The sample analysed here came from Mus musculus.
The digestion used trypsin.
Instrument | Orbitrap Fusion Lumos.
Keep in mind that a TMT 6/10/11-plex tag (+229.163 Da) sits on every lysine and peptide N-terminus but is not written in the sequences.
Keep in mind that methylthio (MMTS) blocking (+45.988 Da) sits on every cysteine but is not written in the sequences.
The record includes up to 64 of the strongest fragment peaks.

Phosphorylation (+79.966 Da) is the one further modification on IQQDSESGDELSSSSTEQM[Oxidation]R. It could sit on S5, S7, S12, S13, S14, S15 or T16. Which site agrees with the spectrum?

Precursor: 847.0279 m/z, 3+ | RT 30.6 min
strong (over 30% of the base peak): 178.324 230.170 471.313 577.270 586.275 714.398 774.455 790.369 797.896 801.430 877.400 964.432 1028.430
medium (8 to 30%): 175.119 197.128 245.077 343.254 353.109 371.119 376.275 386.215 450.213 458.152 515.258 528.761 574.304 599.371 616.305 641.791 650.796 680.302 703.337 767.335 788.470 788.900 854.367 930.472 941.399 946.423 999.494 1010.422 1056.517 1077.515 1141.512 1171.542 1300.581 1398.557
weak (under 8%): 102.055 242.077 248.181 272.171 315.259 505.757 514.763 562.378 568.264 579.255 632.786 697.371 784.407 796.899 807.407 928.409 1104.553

Site: S7. Peptide: IQQDSES[Phospho]GDELSSSSTEQM[Oxidation]R. Evidence: b5 at 801.430 and b6 at 930.472. Fits S7. Does not fit S5. Placement on S7 fits y9 at 1028.430, y10 at 1141.512 and b10 at 1398.557; placement on S12 does not. The signal assigned to y8 at 941.399, y9 at 1028.430 and y10 at 1141.512 is compatible with S7 and not with S13.

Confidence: 99%
Peak assignments:
y1 175.119
y3 450.213
y4 579.255
y5 680.302
y6 767.335
y7 854.367
y8 941.399
y9 1028.430
y10 1141.512
b1 343.254
b2 471.313
b3 599.371
b4 714.398
b5 801.430
b6 930.472
b10 1398.557
y3-CH4SO 386.215
y4-CH4SO 515.258
y5-CH4SO 616.305
y6-CH4SO 703.337
y7-CH4SO 790.369
y8-CH4SO 877.400
y9-CH4SO 964.432
y9-H2O 1010.422
y10-CH4SO 1077.515
b4-NH3 697.371
b5-NH3 784.407
b7-H3PO4 999.494
b8-H3PO4 1056.517
b9-H3PO4 1171.542
b10-H3PO4 1300.581
a1 315.259
immonium E 102.055
intact tag 230.170